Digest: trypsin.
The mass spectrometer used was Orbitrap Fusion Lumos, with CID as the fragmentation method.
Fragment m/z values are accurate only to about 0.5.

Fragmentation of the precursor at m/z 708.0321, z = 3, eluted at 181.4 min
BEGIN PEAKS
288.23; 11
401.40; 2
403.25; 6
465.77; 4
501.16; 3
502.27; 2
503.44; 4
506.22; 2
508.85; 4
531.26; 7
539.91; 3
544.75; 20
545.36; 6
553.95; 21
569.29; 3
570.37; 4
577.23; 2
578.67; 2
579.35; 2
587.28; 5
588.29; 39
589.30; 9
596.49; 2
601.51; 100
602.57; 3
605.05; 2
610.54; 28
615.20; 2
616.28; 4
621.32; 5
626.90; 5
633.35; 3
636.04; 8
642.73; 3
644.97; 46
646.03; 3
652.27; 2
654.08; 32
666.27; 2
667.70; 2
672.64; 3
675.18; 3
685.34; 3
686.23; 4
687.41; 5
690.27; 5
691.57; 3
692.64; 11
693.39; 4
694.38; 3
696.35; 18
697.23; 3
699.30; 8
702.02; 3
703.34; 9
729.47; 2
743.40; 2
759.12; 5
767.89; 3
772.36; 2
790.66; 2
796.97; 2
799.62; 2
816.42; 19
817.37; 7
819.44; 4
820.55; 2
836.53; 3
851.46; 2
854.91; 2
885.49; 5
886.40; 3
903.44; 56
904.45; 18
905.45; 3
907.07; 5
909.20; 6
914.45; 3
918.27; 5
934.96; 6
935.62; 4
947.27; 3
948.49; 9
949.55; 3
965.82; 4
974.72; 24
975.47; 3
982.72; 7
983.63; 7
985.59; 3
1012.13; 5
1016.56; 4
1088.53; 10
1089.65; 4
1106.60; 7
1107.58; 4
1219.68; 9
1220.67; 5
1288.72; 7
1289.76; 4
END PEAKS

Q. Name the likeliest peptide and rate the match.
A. [+229.1629]-LYDPTEGTISIDGQDIR
Assignment confidence: 0.99

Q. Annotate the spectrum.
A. 601.51 is b9-H2O++, 903.44 is y8, 644.97 is b10-H2O++, 588.29 is y5, 654.08 is b10++, 610.54 is b9++, 974.72 is b16++, 553.95 is b8++, 544.75 is b8-H2O++, 816.42 is y7, 904.45 is y8 iso1, 288.23 is y2, 1088.53 is b8-H2O, 703.34 is y6, 948.49 is b6, 1219.68 is b9, 589.30 is y5 iso1, 817.37 is y7 iso1, 531.26 is y4, 1106.60 is b8, 403.25 is y3, 621.32 is b3, 1220.67 is b9 iso1, 819.44 is b5, 1089.65 is b8-H2O iso1, 508.85 is y9++, 1107.58 is b8 iso1, 1016.56 is y9, 949.55 is b6 iso1, 685.34 is y6-H2O, 820.55 is b5 iso1, 506.22 is b2

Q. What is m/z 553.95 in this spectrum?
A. m/z 553.95, ion b8++, the first 8 residues (LYDPTEGT), charge 2+.

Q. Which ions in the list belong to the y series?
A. y2, y3, y4, y5, y6, y7, y8 and y9.